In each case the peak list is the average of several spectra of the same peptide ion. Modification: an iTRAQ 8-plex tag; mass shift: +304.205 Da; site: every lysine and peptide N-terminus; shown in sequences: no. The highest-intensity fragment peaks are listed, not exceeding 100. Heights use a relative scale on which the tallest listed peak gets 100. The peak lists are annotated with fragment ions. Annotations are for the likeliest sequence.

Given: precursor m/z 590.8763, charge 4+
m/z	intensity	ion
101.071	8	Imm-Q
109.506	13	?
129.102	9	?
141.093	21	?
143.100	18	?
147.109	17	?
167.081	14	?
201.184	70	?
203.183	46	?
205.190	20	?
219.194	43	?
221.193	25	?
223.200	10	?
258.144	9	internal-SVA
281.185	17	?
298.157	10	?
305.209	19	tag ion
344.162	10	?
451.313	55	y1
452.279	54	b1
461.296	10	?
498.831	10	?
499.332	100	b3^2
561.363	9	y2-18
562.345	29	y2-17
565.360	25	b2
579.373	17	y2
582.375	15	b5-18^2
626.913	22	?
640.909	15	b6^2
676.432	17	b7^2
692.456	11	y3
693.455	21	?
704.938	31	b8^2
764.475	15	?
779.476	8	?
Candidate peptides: {"FLKPSVAGFLLQK": "99%"}
Modifications: only the fixed ones
Formula: C92[13C]21H186N25[15N]3O25
Calculated monoisotopic mass: 2359.4760 Da
Bond coverage: 9 of 12
Order taken from the database: P4-V6, F9-L10

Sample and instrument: Organism: Arabidopsis thaliana. The peptide ions were fragmented by HCD.